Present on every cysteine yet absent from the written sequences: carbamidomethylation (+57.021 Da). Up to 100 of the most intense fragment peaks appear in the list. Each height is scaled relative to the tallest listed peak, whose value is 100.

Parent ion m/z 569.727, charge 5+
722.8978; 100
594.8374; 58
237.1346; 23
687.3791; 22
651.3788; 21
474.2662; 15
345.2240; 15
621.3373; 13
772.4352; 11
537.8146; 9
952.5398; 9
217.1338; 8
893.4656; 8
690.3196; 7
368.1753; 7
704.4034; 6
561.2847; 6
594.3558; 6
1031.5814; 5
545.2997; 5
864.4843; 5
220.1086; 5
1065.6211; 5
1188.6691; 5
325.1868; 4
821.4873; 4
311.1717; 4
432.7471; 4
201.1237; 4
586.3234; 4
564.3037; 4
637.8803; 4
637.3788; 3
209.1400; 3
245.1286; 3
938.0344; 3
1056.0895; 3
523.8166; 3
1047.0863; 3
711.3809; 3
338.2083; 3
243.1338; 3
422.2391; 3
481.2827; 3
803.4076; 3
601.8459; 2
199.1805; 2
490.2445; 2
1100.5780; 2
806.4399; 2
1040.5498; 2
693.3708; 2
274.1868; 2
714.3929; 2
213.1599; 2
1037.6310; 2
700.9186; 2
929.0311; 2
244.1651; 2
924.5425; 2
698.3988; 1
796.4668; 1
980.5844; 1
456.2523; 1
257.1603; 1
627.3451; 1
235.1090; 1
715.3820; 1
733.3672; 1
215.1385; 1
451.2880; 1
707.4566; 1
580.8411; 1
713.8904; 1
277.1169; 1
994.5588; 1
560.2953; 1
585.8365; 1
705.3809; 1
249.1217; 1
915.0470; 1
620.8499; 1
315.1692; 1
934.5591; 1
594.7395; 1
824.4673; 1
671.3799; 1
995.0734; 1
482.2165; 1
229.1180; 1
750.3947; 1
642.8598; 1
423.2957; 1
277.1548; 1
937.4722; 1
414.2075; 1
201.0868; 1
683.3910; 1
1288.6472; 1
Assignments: 201.0868 is internal EA, 201.1237 is internal LS, 209.1400 is a2, 213.1599 is internal IV, 237.1346 is b2, 249.1217 is internal FE-CO, 257.1603 is y2-NH3, 274.1868 is y2, 277.1169 is internal FE, 311.1717 is y5++, 325.1868 is internal PIN, 345.2240 is y3, 368.1753 is b3, 414.2075 is internal AGER, 432.7471 is b7++, 456.2523 is y4-H2O, 474.2662 is y4, 482.2165 is b4, 537.8146 is b9++, 585.8365 is b10-H2O++, 586.3234 is b10-NH3++, 594.3558 is y10++, 594.8374 is b10++, 621.3373 is y5, 642.8598 is b11-NH3++, 651.3788 is b11++, 687.3791 is y12++, 700.9186 is b12++, 704.4034 is b19+++, 713.8904 is y13-H2O++, 714.3929 is y13-NH3++, 722.8978 is y13++, 772.4352 is y14++, 864.4843 is b7, 1031.5814 is y9, 1047.0863 is b19-H2O++, 1056.0895 is b19++, 1188.6691 is b10
Possible sequences:
1) VHMNLLRPINIVAGERPLSIFEAVR (0.99)
Modifications: none; Calculated mass: 2843.5956 Da; Bond coverage: 16 of 24; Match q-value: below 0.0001; Taxon: Nematostella vectensis; Order not fixed by the main ion series: V1-H2, L5-R7, P8-I9, G14-E15, P17-S19, V24-R25

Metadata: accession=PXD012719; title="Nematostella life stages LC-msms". In terms of species, the sample is from Nematostella vectensis. Peptides were generated by digestion with trypsin. The fragmentation method was HCD, and the measurements were made on Q Exactive.